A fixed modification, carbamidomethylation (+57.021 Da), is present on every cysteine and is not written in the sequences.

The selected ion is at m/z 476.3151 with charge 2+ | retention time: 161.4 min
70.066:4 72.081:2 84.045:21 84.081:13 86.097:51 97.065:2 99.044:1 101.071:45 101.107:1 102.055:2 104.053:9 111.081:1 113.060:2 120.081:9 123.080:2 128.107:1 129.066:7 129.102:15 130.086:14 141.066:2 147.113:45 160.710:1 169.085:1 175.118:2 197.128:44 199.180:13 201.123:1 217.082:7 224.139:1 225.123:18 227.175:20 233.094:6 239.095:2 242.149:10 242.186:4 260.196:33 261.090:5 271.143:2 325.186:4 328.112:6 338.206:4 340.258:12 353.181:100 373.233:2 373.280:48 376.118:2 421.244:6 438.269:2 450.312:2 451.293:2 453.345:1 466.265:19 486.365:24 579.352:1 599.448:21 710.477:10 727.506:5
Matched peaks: 353.181 is b_3; 86.097 is immonium L/I; 373.280 is y_3; 101.071 is immonium Q; 147.113 is y_1; 197.128 is a_2; 260.196 is y_2; 486.365 is y_4; 84.045 is a_1; 599.448 is y_5; 227.175 is LI internal; 466.265 is b_4; 225.123 is b_2; 129.102 is y_1-H2O; 130.086 is y_1-NH3; 84.081 is immonium K-NH3; 199.180 is LI-CO internal; 340.258 is LIL internal; 710.477 is y_6-NH3; 242.149 is LQ internal; 727.506 is y_6; 325.186 is a_3; 242.186 is y_2-H2O; 438.269 is a_4; 579.352 is b_5; 453.345 is LILL internal; 101.107 is immonium K
Best hit: [Gln->pyro-Glu]-QLQLILLK (high, 85%); alternatively [Gln->pyro-Glu]-QLQLLLLK (very low, 15%)
Mods: cyclisation to pyroglutamate on the N-terminus | Calculated monoisotopic mass: 950.6165 Da | Intensity explained: 86% | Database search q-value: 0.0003 | Residues whose order the peaks leave open: Q1-L2

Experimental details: The sample derives from Mus musculus. Recorded for this sample: material: whole brain lysate immunoprecipitate; treatment: anti-Gαo IP, GDP; dose: 100 µM nucleotide; extract: gel plug in-gel tryptic digest. The enzyme used for digestion was trypsin. MS instrument: Q Exactive Plus.